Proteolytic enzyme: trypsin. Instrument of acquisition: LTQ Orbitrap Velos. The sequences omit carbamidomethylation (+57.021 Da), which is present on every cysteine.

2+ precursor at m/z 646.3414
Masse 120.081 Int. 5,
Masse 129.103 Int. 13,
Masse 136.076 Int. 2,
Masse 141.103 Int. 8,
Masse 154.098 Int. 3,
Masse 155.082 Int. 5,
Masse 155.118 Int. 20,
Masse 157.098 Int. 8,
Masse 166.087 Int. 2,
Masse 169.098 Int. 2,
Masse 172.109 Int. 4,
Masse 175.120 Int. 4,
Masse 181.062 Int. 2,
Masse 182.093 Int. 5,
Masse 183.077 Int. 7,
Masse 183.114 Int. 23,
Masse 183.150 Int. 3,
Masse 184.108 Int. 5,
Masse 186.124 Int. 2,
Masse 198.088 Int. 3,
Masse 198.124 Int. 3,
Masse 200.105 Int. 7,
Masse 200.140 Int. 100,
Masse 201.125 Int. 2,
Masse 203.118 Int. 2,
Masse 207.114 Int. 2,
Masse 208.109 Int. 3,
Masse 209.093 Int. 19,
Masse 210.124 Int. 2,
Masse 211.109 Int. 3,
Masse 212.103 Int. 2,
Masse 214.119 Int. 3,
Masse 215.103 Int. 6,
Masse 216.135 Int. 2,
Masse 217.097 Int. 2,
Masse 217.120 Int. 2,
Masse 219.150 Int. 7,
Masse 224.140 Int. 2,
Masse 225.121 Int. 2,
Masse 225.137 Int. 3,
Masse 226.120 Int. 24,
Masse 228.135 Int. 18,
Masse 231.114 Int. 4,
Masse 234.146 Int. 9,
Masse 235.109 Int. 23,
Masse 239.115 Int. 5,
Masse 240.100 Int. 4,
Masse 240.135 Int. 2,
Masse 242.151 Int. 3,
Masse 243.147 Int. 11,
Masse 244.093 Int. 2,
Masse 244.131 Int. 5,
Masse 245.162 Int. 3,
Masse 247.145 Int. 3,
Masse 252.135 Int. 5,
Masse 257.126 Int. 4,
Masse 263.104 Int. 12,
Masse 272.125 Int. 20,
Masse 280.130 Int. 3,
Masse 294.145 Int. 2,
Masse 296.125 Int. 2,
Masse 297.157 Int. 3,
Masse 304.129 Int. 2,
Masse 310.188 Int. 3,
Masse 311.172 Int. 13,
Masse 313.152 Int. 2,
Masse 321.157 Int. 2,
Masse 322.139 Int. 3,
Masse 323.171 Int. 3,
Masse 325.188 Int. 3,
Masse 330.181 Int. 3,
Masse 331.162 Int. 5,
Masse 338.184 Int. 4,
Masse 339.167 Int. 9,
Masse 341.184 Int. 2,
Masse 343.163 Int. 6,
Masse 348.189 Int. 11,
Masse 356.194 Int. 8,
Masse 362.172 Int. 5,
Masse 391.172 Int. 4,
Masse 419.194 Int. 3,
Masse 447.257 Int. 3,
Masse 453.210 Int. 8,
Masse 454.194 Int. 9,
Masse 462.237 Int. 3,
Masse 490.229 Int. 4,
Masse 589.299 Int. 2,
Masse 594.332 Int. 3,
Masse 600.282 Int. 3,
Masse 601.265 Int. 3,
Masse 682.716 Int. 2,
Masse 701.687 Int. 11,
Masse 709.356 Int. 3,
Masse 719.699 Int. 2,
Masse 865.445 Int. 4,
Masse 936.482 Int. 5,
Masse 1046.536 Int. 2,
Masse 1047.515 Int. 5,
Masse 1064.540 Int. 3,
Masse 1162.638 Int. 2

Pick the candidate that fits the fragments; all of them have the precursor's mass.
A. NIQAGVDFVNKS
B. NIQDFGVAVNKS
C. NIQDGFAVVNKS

A

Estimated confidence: 99%
Peak assignments: y2 +KS = 234.146 | y3 +N = 348.189 | y4 +V = 447.257 | y5 +F = 594.332 | y6 +D = 709.356 | y8 +GV = 865.445 | y9 +A = 936.482 | y10 +Q = 1064.540 | b2 +NI = 228.135 | b3 +Q = 356.194 | y2-H2O = 216.135 | y2-NH3 = 217.120 | y3-H2O = 330.181 | y3-NH3 = 331.162 | y10-H2O = 1046.536 | y10-NH3 = 1047.515 | b2-H2O = 210.124 | b2-NH3 = 211.109 | b3-H2O = 338.184 | b3-NH3 = 339.167 | a2 = 200.140 | internal QAG = 257.126 | internal GVD = 272.125 | internal AGVD = 343.163 | internal VDF = 362.172 | internal GVDF = 419.194 | F immonium = 120.081